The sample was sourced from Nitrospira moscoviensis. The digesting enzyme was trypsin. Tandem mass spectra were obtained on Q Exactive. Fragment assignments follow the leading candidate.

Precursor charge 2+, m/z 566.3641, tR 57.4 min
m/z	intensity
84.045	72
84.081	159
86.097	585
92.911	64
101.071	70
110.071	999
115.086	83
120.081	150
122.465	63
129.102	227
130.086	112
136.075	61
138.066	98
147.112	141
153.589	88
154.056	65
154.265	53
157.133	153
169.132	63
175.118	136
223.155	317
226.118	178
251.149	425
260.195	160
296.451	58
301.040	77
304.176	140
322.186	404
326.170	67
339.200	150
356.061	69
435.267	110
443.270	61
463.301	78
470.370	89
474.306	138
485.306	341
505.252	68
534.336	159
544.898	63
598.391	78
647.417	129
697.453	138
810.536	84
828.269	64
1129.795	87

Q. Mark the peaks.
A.
ion	m/z
y1	147.112
y2	260.195
y4	485.306
y5	598.391
y6	697.453
y7	810.536
y8(2+)	474.306
b3	322.186
b4	435.267
b5	534.336
b6	647.417
y1-H2O	129.102
y1-NH3	130.086
b3-H2O	304.176
a2	157.133
internal LH-CO	223.155
internal PQ	226.118
internal LH	251.149
internal LPQ	339.200
internal LHLV	463.301
immonium Q-NH3	84.045
immonium K-NH3	84.081
immonium L/I	86.097
immonium Q	101.071
immonium H	110.071

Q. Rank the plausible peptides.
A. ALHLVLPQLK (secure, 99%)

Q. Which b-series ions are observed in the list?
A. b3, b4, b5 and b6.

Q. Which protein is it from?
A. Glyceraldehyde-3-phosphate dehydrogenase (gapA, A0A0K2G8Y1), residues 215 to 224.